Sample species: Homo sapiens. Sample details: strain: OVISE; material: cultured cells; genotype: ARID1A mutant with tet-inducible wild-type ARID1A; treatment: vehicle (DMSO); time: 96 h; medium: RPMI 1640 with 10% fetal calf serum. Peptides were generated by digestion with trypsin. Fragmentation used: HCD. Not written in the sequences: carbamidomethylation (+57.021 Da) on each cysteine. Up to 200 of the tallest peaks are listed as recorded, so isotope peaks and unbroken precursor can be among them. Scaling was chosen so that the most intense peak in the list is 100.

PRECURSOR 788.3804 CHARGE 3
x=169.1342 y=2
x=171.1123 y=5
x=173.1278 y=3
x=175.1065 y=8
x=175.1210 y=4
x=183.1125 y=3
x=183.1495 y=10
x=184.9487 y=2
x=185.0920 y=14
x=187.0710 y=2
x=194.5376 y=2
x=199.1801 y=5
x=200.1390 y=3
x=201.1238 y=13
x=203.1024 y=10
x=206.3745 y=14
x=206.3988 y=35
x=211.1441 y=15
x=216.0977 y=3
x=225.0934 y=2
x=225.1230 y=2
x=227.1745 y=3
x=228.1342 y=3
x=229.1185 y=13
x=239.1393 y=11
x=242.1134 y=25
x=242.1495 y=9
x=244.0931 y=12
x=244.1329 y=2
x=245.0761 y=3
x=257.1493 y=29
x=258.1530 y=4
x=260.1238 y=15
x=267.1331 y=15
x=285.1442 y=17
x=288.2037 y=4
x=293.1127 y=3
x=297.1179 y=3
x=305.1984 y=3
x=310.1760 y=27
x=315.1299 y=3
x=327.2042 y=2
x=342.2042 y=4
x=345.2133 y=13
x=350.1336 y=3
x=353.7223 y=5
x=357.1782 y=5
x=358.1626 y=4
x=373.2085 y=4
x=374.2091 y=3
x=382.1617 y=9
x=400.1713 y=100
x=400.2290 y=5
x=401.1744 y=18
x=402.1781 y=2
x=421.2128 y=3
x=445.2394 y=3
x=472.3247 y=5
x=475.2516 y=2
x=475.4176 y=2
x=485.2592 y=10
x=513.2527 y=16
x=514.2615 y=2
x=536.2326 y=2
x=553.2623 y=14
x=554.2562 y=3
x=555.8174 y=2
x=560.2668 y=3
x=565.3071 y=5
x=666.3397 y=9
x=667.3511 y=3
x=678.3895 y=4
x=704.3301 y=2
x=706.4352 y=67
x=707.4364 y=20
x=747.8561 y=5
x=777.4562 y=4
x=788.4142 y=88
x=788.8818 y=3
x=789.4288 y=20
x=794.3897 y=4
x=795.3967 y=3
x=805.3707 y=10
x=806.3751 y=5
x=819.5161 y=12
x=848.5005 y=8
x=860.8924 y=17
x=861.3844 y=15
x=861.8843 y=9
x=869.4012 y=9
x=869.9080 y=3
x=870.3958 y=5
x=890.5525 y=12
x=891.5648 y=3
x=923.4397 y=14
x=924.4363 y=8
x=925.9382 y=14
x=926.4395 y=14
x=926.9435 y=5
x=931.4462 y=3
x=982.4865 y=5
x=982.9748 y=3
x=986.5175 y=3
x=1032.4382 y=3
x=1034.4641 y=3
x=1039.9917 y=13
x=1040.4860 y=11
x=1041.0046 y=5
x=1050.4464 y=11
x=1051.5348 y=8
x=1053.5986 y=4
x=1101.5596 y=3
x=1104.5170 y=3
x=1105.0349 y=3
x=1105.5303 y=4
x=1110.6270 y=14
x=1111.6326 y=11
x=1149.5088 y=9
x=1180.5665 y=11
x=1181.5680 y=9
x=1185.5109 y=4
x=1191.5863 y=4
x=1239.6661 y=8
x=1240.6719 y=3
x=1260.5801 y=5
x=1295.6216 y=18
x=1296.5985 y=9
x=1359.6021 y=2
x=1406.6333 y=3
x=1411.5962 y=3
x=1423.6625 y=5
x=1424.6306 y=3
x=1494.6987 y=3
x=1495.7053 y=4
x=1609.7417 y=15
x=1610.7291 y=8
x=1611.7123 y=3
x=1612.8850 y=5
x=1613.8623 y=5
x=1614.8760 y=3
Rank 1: (ac)-LEDLLQDAQDEKEQLNEYK [high]
PTMs: acetylation on the N-terminus
Theoretical neutral mass: 2362.1176 Da
Precursor error: +0.7 ppm
Intensity explained: 46%
Bond coverage: 16 of 18
From protein: Plectin (PLEC, Q15149)
Species: Homo sapiens
Precursor neutral mass: 2362.119 Da
Residues whose order the peaks leave open: N16-E17, Y18-K19
Peaks accounted for: internal-DA at 187.07, internal-LL-CO at 199.18, internal-LN-CO at 200.14, internal-DL-CO at 201.12, internal-QD-CO at 216.10, internal-LL at 227.17, internal-LN at 228.13, internal-DL at 229.12, internal-LQ at 242.15, internal-QD at 244.09, internal-ED at 245.08, a2 at 257.15, a2 13C at 258.15, b2-H2O at 267.13, b2 at 285.14, internal-EY at 293.11, y2 at 310.18, internal-QDA at 315.13, internal-DLL at 342.20, internal-LQD at 357.18, internal-EDL at 358.16, b3-H2O at 382.16, b3 at 400.17, b3 13C at 401.17, b3 13C2 at 402.18, y3-H2O at 421.21, a4 at 485.26, b4 at 513.25, y4-NH3 at 536.23, y4 at 553.26, y5 at 666.34, y12(2+) at 747.86, y6 at 794.39, y6 13C at 795.40, y13(2+) at 805.37, y14-NH3(2+) at 860.89, y14(2+) at 869.40, y14(2+) 13C at 869.91, y7 at 923.44, y7 13C at 924.44, y15(2+) at 925.94, y15(2+) 13C at 926.44, y15(2+) 13C2 at 926.94, y16(2+) at 982.49, y17(2+) at 1039.99, y17(2+) 13C at 1040.49, y8 at 1051.53, y18(2+) at 1104.52, y9 at 1180.57, y9 13C at 1181.57, y10 at 1295.62, y11-NH3 at 1406.63, y11 at 1423.66, y12 at 1494.70, y12 13C at 1495.71, y13 at 1609.74